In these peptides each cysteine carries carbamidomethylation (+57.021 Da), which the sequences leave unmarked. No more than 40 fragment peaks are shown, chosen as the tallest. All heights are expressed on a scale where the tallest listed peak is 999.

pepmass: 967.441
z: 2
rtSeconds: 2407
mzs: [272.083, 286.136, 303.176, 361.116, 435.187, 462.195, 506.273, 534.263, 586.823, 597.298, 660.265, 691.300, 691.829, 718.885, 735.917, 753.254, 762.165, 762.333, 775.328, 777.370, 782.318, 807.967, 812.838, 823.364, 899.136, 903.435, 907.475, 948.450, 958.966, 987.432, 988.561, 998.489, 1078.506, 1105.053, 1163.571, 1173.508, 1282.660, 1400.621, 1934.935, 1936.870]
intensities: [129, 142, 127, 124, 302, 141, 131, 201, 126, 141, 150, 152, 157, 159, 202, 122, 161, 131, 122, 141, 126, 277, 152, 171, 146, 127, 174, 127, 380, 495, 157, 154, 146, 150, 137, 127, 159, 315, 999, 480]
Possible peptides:
* FTDAVIDNAFEGGYMAGR, tentative
Neutral mass: 1932.867 Da
Ion assignments: 303.176 = y_3; 435.187 = b_4; 987.432 = y_9; 1400.621 = y_13

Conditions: The study's record names Saccharomyces cerevisiae and Escherichia coli str. K-12 substr. W3110. Conditions of this sample: extract: newly synthesised protein eluate (amino acid-blocked streptavidin beads). Proteins were subjected to digestion with trypsin. Instrument = Bruker Daltonics timsTOF series.